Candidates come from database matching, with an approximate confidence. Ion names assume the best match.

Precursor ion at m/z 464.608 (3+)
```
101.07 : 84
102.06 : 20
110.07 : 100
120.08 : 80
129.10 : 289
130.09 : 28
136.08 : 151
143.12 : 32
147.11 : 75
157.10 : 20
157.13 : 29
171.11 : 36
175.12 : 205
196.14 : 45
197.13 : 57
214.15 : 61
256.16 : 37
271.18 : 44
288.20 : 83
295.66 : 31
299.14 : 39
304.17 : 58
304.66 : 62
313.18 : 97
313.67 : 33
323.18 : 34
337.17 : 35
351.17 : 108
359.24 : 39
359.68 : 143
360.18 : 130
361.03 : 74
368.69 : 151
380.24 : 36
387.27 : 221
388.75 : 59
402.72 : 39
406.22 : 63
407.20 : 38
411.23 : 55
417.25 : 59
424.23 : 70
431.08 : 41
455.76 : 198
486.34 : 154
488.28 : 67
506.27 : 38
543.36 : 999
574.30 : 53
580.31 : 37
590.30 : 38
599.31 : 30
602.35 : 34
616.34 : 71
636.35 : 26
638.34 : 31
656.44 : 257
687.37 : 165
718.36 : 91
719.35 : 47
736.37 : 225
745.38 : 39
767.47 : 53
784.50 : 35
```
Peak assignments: y1 = 175.12, y2 = 288.20, y3 = 387.27, y4 = 486.34, y5 = 543.36, y6 = 656.44, y7 = 784.50, b3 = 323.18, b4 = 424.23, b6++ = 304.66, b7 = 736.37, b7++ = 368.69, y2-NH3 = 271.18, y7-NH3 = 767.47, b4-H2O = 406.22, b4-NH3 = 407.20, b6-H2O = 590.30, b6-H2O++ = 295.66, b7-H2O = 718.36, b7-H2O++ = 359.68, b7-NH3++ = 360.18, internal GV-CO = 129.10, internal IG-CO = 143.12, internal GV = 157.10, internal IG = 171.11, internal GVV = 256.16, imm Q = 101.07, imm H = 110.07
Shortlist: {"KGHTPSQIGVVLR": "confident"}
Modifications: none | Elemental formula: C61H106N20O17 | Cleavages seen: 9 of 12 | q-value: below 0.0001 | Species: Nasonia vitripennis | Measured neutral mass: 1390.802 Da | Order not shown by the fragments: K1-H3, P5-S6
Probably mixed in: QLAQEALR [z=2] - y3 = 359.24, y4 = 488.28, y5 = 616.34, y6 = 687.37

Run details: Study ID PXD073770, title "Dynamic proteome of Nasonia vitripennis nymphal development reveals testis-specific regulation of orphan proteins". The sample comes from Nasonia vitripennis. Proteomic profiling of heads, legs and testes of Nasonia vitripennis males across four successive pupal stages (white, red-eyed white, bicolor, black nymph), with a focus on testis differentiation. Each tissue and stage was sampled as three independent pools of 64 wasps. The protein sample was treated with trypsin for digestion. The experiment used Q Exactive HF as its mass spectrometer.